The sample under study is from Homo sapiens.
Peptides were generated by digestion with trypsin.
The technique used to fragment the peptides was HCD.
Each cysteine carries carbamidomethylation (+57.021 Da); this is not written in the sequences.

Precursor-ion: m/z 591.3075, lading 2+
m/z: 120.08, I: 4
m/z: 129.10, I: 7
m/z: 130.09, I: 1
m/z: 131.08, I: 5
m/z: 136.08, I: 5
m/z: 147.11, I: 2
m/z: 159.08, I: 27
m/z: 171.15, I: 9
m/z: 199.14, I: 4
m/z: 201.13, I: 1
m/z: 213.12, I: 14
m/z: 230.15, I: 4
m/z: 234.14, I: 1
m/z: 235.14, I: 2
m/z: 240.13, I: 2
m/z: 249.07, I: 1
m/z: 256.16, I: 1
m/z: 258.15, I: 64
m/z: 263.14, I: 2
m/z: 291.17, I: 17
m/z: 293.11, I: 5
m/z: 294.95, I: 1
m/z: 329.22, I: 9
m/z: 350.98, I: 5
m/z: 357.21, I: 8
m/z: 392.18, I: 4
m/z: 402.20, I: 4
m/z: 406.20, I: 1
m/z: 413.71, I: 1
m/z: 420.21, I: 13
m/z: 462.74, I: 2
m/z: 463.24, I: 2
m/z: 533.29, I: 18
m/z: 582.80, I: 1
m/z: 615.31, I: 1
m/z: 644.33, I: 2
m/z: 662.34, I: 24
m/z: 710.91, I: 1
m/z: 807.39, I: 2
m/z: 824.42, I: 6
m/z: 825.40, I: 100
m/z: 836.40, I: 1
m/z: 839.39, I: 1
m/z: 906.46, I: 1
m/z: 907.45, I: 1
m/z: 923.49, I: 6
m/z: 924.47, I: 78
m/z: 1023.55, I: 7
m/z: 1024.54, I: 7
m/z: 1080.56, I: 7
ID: TGVVYQ(deam)IEGSK
Estimated probability: 99%
Formula: C52H84N12O19 | Share of listed intensity explained: 89% | Taxon: Homo sapiens | Residues the ladder does not order: none
Ions assigned: y1-H2O 129.10 | y1-NH3 130.09 | a2 131.08 | imm Y 136.08 | y1 147.11 | b2 159.08 | int. VV-CO 171.15 | int. VV 199.14 | a3 230.15 | y2 234.14 | int. VY-CO 235.14 | b3-H2O 240.13 | int. GVV 256.16 | b3 258.15 | int. VY 263.14 | y3 291.17 | int. YQ(deam) 293.11 | a4 329.22 | b4 357.21 | int. VYQ(deam) 392.18 | y4-H2O 402.20 | int. YQ(deam)I 406.20 | y4 420.21 | y8++ 462.74 | y8++ 13C 463.24 | y5 533.29 | y6-H2O 644.33 | y6 662.34 | y7-H2O 807.39 | y7 825.40 | y8-H2O 906.46 | y8 924.47 | y9 1023.55 | y10 1080.56